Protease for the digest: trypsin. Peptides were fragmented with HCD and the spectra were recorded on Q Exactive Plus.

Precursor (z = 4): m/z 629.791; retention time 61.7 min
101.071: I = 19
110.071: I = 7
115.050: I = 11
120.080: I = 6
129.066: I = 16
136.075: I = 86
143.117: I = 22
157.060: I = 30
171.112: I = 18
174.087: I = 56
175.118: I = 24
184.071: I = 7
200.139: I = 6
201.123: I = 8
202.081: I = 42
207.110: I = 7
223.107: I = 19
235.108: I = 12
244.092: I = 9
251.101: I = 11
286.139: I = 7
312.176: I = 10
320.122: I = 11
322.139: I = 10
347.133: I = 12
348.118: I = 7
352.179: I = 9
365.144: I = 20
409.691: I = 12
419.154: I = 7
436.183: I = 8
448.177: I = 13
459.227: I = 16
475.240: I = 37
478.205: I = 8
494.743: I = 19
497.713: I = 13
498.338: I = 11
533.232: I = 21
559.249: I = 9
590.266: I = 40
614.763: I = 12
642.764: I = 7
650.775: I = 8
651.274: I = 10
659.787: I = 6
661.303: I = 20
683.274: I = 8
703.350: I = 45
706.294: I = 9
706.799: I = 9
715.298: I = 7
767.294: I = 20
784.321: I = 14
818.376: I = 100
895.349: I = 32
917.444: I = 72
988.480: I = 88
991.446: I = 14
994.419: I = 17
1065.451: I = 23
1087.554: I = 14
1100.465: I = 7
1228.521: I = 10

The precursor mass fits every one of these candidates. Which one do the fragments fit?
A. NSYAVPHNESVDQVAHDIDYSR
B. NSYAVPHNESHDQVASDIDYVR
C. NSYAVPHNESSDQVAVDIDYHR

C fits best.

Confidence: 99%
Fragment annotation:
y1	175.118
y2	312.176
y3	475.240
y4	590.266
y5	703.350
y5^2	352.179
y6	818.376
y6^2	409.691
y7	917.444
y7^2	459.227
y8	988.480
y8^2	494.743
y9	1087.554
y17^2	991.446
y17^3	661.303
b2	202.081
b3	365.144
b4	436.183
b12^2	651.274
b13^2	715.298
b2-H2O	184.071
b3-H2O	347.133
b3-NH3	348.118
b4-NH3	419.154
b12-NH3^2	642.764
b13-H2O^2	706.294
a2	174.087
int AV-CO	143.117
int AV	171.112
int YA-CO	207.110
int SY-CO	223.107
int YA	235.108
int NE	244.092
int SY	251.101
int AVD	286.139
int SYA	322.139
int PHNE	478.205
immonium Q	101.071
immonium H	110.071
immonium Y	136.075
b13-H2O^2+i	706.799